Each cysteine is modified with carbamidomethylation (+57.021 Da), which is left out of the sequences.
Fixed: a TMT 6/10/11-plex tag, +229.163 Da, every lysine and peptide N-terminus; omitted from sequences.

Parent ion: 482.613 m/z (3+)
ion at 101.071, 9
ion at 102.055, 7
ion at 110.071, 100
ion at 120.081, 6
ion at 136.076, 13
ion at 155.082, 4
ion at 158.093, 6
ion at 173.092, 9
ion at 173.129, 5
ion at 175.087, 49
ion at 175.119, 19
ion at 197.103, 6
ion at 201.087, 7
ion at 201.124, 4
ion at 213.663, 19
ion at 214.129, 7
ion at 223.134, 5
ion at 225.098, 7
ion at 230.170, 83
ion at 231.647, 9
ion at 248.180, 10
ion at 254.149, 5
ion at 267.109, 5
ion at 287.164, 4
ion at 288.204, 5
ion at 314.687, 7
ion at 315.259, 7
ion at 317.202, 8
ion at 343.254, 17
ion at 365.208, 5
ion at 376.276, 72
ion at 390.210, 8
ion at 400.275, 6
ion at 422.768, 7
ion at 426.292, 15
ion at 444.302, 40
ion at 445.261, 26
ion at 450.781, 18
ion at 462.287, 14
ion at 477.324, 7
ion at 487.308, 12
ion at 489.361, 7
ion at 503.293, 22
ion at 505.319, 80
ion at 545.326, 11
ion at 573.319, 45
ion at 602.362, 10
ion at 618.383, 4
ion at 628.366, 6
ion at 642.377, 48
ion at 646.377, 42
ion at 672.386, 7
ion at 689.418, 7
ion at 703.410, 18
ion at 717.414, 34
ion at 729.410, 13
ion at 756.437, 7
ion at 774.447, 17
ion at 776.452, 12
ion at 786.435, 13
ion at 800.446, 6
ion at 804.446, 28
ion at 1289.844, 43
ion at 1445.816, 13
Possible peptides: {"SQQVATVIQSR": 0.99}
Mods: only the fixed ones; Theoretical neutral mass: 1444.8201 Da; Bonds covered: 9 of 10; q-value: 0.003; Organism: Homo sapiens; Precursor neutral mass: 1444.817 Da; Order not shown by the fragments: Q9-S10
Peak identities: 101.071 -> imm. Q | 158.093 -> y1-NH3+ | 175.119 -> y1+ | 230.170 -> cleaved tag | 317.202 -> b1+ | 390.210 -> y3+ | 445.261 -> b2+ | 503.293 -> y4+ | 545.326 -> a3+ | 573.319 -> b3+ | 602.362 -> y5+ | 672.386 -> b4+ | 703.410 -> y6+ | 756.437 -> y7-H2O+ | 774.447 -> y7+

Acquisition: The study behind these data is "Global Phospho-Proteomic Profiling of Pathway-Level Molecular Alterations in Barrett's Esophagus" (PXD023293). Derived from Homo sapiens. Experimental condition: material: esophageal biopsy; multiplexed: Barrett's esophagus, paired adjacent normal and non-Barrett's control biopsies. The enzyme used for digestion was trypsin. Acquired on Q Exactive HF-X. Where isotope peaks gave a fragment's charge, it was converted to its singly charged m/z.